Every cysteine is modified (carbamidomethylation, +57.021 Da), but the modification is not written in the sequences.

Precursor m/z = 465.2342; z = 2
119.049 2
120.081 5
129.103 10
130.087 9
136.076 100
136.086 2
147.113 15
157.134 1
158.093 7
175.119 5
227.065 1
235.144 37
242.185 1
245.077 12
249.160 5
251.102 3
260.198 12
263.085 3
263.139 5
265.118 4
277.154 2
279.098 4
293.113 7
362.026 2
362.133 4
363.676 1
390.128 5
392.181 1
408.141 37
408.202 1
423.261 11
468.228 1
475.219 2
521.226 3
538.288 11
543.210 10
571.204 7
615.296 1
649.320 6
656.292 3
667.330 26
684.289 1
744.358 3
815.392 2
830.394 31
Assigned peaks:
* 147.113 = y1 +K
* 260.198 = y2 +I
* 423.261 = y3 +Y
* 538.288 = y4 +D
* 667.330 = y5 +E
* 830.394 = y6 +Y
* 263.139 = b2 +VY
* 392.181 = b3 +E
* 129.103 = y1-18
* 130.087 = y1-17
* 242.185 = y2-18
* 649.320 = y5-18
* 235.144 = a2
* 227.065 = ED-18 internal
* 245.077 = ED internal
* 249.160 = YI-28 internal
* 251.102 = DY-28 internal
* 265.118 = YE-28 internal
* 277.154 = YI internal
* 279.098 = DY internal
* 293.113 = YE internal
* 390.128 = YED-18 internal
* 408.141 = YED internal
* 521.226 = EDYI internal
* 571.204 = YEDY internal
* 136.076 = immonium Y
First choice: VYEDYIK, probability 0.99
Formula: C44H64N8O14; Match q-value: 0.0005; Protein match: Pyruvate carboxylase (pycA, Q18CA4); Residues: 981-987; Measured neutral mass: 928.454 Da; Order not fixed by the main ion series: none

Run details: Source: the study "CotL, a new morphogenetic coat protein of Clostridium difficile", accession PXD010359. The material is from Clostridioides difficile 630. Sample details: strain: 630; material: spores; extract: total spore proteins, urea 8 M. The peptides come from proteins digested with trypsin. Peptides were fragmented with HCD and the spectra were recorded on Q Exactive HF.